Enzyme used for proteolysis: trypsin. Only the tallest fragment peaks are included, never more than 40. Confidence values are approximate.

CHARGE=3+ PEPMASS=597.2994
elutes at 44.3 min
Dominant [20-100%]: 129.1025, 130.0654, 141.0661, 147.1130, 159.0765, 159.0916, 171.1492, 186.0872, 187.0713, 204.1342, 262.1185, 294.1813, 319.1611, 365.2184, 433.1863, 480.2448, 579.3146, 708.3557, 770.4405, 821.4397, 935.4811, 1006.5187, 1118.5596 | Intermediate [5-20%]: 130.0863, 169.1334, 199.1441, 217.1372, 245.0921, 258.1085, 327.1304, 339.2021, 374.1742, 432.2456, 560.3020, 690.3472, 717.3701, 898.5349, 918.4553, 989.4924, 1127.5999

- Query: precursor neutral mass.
  With 1.00728 as the proton mass, (m/z − 1.00728) × 3 = 1788.876 Da.

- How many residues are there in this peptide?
  Residues: 15.

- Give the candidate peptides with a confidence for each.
  #1 FNWSQNDKPIQIDGK (high, 99%)

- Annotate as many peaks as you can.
  129.10 y1-H2O, 130.09 y1-NH3, 147.11 y1, 159.09 imm. W, 204.13 y2, 245.09 b2-NH3, 262.12 b2, 319.16 y3, 339.20 internal PIQ, 432.25 y4, 560.30 y5, 770.44 y7, 898.53 y8, 1127.60 y10